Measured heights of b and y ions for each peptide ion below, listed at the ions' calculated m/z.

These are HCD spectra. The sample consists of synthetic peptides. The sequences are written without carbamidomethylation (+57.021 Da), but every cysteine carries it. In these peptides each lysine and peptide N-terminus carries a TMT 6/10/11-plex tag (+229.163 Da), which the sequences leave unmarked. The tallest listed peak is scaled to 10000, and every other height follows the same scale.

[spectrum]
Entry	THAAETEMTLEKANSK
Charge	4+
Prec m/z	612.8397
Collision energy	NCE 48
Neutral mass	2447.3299
m/z=234.6420 | RelativeIntensity=9102 | label=b2++
m/z=270.1606 | RelativeIntensity=7700 | label=b3++
m/z=305.6791 | RelativeIntensity=4099 | label=b4++
m/z=331.2179 | RelativeIntensity=3101 | label=b1
m/z=370.2004 | RelativeIntensity=2500 | label=b5++
m/z=376.2757 | RelativeIntensity=1700 | label=y1
m/z=420.7243 | RelativeIntensity=1000 | label=b6++
m/z=463.3078 | RelativeIntensity=1899 | label=y2
m/z=468.2768 | RelativeIntensity=10000 | label=b2
m/z=485.2456 | RelativeIntensity=500 | label=b7++
m/z=503.3265 | RelativeIntensity=1300 | label=y5++
m/z=539.3139 | RelativeIntensity=3501 | label=b3
m/z=567.8478 | RelativeIntensity=1300 | label=y6++
m/z=577.3507 | RelativeIntensity=1200 | label=y3
m/z=610.3510 | RelativeIntensity=2000 | label=b4
m/z=624.3898 | RelativeIntensity=700 | label=y7++
m/z=648.3878 | RelativeIntensity=1400 | label=y4
m/z=674.9136 | RelativeIntensity=900 | label=y8++
m/z=739.3936 | RelativeIntensity=1100 | label=b5
m/z=740.4339 | RelativeIntensity=800 | label=y9++
m/z=840.4413 | RelativeIntensity=200 | label=b6
m/z=969.4839 | RelativeIntensity=300 | label=b7
m/z=1005.6457 | RelativeIntensity=100 | label=y5

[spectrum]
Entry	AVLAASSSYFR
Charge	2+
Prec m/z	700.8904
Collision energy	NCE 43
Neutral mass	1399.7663
m/z=175.1190 | RelativeIntensity=5898 | label=y1
m/z=301.2073 | RelativeIntensity=10000 | label=b1
m/z=322.1874 | RelativeIntensity=1100 | label=y2
m/z=400.2757 | RelativeIntensity=6802 | label=b2
m/z=485.2507 | RelativeIntensity=700 | label=y3
m/z=513.3598 | RelativeIntensity=4900 | label=b3
m/z=572.2827 | RelativeIntensity=600 | label=y4
m/z=584.3969 | RelativeIntensity=5601 | label=b4
m/z=655.4340 | RelativeIntensity=3101 | label=b5
m/z=659.3148 | RelativeIntensity=600 | label=y5
m/z=742.4661 | RelativeIntensity=1400 | label=b6
m/z=746.3468 | RelativeIntensity=600 | label=y6
m/z=817.3839 | RelativeIntensity=1000 | label=y7
m/z=829.4981 | RelativeIntensity=700 | label=b7
m/z=888.4210 | RelativeIntensity=1400 | label=y8
m/z=916.5301 | RelativeIntensity=500 | label=b8
m/z=1001.5051 | RelativeIntensity=1600 | label=y9
m/z=1100.5735 | RelativeIntensity=1000 | label=y10

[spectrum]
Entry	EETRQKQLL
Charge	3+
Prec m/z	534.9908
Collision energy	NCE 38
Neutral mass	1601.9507
m/z=132.1019 | RelativeIntensity=900 | label=y1
m/z=245.1860 | RelativeIntensity=800 | label=y2
m/z=359.2128 | RelativeIntensity=2200 | label=b1
m/z=373.2057 | RelativeIntensity=1500 | label=b4++
m/z=437.2350 | RelativeIntensity=200 | label=b5++
m/z=488.2554 | RelativeIntensity=6802 | label=b2
m/z=507.8347 | RelativeIntensity=400 | label=y6++
m/z=558.3585 | RelativeIntensity=10000 | label=y7++
m/z=589.3031 | RelativeIntensity=1100 | label=b3
m/z=615.8640 | RelativeIntensity=500 | label=b6++
m/z=622.8798 | RelativeIntensity=1500 | label=y8++
m/z=679.8932 | RelativeIntensity=200 | label=b7++
m/z=730.5024 | RelativeIntensity=700 | label=y4
m/z=745.4042 | RelativeIntensity=300 | label=b4
m/z=858.5610 | RelativeIntensity=700 | label=y5
m/z=873.4628 | RelativeIntensity=200 | label=b5